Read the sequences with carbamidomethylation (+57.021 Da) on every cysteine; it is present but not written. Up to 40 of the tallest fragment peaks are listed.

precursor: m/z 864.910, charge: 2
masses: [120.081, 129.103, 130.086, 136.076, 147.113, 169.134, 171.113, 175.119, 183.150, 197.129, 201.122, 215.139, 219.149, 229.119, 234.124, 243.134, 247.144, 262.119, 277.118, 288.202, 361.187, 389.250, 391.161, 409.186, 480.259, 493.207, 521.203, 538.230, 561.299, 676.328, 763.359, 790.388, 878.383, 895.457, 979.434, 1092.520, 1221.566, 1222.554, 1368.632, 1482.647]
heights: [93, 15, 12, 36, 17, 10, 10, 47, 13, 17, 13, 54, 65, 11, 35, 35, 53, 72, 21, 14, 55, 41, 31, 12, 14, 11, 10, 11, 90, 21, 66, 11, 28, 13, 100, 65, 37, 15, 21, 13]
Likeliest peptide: VFNFEITDSN[+0.9840]GDTIR [secure]
PTMs: deamidation on N10; Formula: C75H113N19O28; Calculated mass: 1727.8002 Da; Bonds covered: 12 of 14; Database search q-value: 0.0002; From protein: Probable replication factor A 73 kDa subunit (rpa-1, Q19537); Residues: 258-272; Species: Caenorhabditis elegans; Precursor neutral mass: 1727.805 Da; Residues whose order the peaks leave open: V1-F2, G11-D12
Fragment matches: 175.119: y1; 288.202: y2; 389.250: y3; 561.299: y5; 676.328: y6; 763.359: y7; 878.383: y8; 979.434: y9; 1092.520: y10; 1221.566: y11; 1368.632: y12; 247.144: b2; 361.187: b3; 219.149: a2; 197.129: IT-H2O internal; 215.139: IT internal; 234.124: FN-CO internal; 243.134: EI internal; 262.119: FN internal; 277.118: FE internal; 391.161: NFE internal; 409.186: FNF internal; 538.230: FNFE internal; 120.081: F immonium

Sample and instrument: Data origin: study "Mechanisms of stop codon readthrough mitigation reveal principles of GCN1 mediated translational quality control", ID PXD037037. The study's record names Caenorhabditis elegans and Homo sapiens. The proteins were cleaved with trypsin. The peptide ions were fragmented by HCD; the mass spectrometer was Q Exactive HF.